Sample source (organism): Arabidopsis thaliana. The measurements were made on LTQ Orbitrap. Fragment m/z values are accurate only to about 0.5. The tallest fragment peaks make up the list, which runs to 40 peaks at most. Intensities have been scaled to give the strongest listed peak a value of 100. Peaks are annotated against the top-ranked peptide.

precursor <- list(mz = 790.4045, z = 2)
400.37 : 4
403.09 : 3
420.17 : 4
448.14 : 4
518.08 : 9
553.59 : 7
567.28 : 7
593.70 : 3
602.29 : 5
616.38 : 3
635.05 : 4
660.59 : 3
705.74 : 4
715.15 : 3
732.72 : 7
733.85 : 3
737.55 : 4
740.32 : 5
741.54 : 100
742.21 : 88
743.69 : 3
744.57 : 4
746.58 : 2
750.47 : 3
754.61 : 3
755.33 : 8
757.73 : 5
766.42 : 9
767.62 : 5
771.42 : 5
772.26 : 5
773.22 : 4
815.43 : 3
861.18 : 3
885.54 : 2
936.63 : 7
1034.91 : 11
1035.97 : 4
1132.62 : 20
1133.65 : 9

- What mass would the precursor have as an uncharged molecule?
  1578.794 Da, i.e. (m/z − 1.00728) × 2.

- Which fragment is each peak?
  400.37 y3 +PKR, 567.28 y4 +S[Phospho], 766.42 y6 +AQ, 936.63 y8 +AV, 1132.62 y10 +PV, 448.14 b5, 885.54 b10, 420.17 a5, 616.38 a7, 518.08 y10-H3PO4^2 or y9^2, 741.54 prec-H3PO4^2, 1133.65 y10 13C

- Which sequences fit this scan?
  GGVYAPVAVAQS[Phospho]PKR
Est. probability: 0.99

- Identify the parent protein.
  Transcription factor HHO2 (HHO2, Q8VZS3), residues 316 to 330.

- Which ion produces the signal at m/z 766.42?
  m/z 766.42 is identified as y6, representing the last 6 residues (AQSPKR), charge 1+.

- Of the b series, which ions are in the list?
  b5 and b10.